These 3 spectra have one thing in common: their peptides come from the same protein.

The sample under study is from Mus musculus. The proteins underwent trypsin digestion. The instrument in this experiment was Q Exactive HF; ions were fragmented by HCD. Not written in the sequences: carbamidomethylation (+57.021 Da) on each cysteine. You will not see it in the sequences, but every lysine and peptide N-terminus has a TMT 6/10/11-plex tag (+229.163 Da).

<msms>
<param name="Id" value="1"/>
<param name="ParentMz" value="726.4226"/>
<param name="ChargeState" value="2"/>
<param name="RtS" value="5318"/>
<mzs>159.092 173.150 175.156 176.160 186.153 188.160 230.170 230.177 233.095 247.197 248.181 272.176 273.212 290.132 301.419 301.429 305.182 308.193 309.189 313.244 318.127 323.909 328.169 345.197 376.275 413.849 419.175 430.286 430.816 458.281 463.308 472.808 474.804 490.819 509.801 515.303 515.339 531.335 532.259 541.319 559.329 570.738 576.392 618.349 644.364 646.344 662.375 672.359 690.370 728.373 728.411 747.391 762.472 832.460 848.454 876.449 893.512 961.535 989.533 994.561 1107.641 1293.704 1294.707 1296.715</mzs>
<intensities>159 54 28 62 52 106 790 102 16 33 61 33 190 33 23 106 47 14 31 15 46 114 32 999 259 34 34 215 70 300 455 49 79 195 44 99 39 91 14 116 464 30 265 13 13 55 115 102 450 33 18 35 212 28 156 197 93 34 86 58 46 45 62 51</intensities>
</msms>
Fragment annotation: immonium W (159.092) | intact tag (230.170) | int(TM) (233.095) | int(MW-CO) (290.132) | int(MW) (318.127) | b1 (345.197) | y1 (376.275) | int(TMW) (419.175) | a2 (430.286) | b2 (458.281) | y2 (463.308) | a3 (531.335) | int(ITMW) (532.259) | b3-H2O (541.319) | b3 (559.329) | y3 (576.392) | a4 (662.375) | b4-H2O (672.359) | b4 (690.370) | y4 (762.472) | a5 (848.454) | b5 (876.449) | y5 (893.512) | a6 (961.535) | b6 (989.533) | y6 (994.561) | y7 (1107.641)
Assignment: DITMWLSK, probability 99%

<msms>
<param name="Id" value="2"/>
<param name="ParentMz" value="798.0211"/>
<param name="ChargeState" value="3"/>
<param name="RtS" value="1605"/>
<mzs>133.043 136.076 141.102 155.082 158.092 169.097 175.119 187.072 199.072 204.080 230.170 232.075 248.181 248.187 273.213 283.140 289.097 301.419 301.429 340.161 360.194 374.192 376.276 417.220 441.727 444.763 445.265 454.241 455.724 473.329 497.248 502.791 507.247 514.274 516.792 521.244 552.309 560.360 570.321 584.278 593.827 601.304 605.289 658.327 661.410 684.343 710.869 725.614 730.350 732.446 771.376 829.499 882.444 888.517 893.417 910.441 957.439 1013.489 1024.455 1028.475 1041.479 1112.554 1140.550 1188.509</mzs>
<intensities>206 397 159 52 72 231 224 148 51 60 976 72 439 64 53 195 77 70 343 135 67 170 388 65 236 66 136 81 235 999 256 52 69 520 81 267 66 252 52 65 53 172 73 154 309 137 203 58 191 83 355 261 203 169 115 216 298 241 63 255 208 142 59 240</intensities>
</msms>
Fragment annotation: immonium C(cam) (133.043) | immonium Y (136.076) | y1-NH3 (158.092) | y1 (175.119) | intact tag (230.170) | int(PGQ) (283.140) | int(CAG) (289.097) | int(PGQG) (340.161) | b4++ (374.192) | y4 (417.220) | b5++ (455.724) | y5-NH3 (497.248) | y5 (514.274) | b6++ (521.244) | b3-NH3 (570.321) | y6-NH3 (584.278) | y6 (601.304) | y7-CH4SO (684.343) | b4-NH3 (730.350) | y8-CH4SO (771.376) | a5 (882.444) | b5-NH3 (893.417) | b5 (910.441) | y10-CH4SO (957.439) | a6 (1013.489) | b6-NH3 (1024.455) | y11-CH4SO (1028.475) | b6 (1041.479) | a7 (1112.554) | b7 (1140.550) | y12-CH4SO (1188.509)
Assignment: RSNCYMVCAGESM(ox)SPGQGR, probability 99%
Apparently also in the isolation window: KEGDGSATTDAAPATSPK [z=3] - y1 (376.276) | y2 (473.329) | y3 (560.360) | y4 (661.410) | y5 (732.446) | y6 (829.499) | b4 (888.517)

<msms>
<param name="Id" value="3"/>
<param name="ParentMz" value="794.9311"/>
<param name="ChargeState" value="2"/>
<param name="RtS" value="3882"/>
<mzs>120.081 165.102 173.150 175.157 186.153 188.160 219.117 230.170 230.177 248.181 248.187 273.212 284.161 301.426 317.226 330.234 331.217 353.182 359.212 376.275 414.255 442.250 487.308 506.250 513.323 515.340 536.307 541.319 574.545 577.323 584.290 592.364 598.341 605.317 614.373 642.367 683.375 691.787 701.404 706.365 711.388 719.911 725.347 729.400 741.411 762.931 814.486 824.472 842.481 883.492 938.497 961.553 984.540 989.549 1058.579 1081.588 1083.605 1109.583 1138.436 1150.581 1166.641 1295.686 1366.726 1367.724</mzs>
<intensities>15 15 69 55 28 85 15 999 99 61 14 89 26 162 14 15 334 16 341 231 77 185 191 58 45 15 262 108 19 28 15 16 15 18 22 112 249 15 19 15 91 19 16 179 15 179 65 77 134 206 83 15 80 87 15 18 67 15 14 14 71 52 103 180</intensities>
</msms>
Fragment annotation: immonium F (120.081) | intact tag (230.170) | a1 (331.217) | b1 (359.212) | y1 (376.275) | y5++ (442.250) | b2 (506.250) | y2 (536.307) | b3-CH4SO (541.319) | a3 (577.323) | b3 (605.317) | b4-CH4SO (642.367) | y3 (683.375) | b4 (706.365) | b5-CH4SO (729.400) | precursor-CH4SO++ (762.931) | b6-CH4SO (842.481) | y5 (883.492) | y6 (984.540) | b7-CH4SO (989.549) | y7 (1083.605) | y8-CH4SO (1166.641)
Assignment: EM(ox)VTSLFCK, probability 99%

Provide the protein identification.
Ryanodine receptor 2 (Ryr2, E9Q401).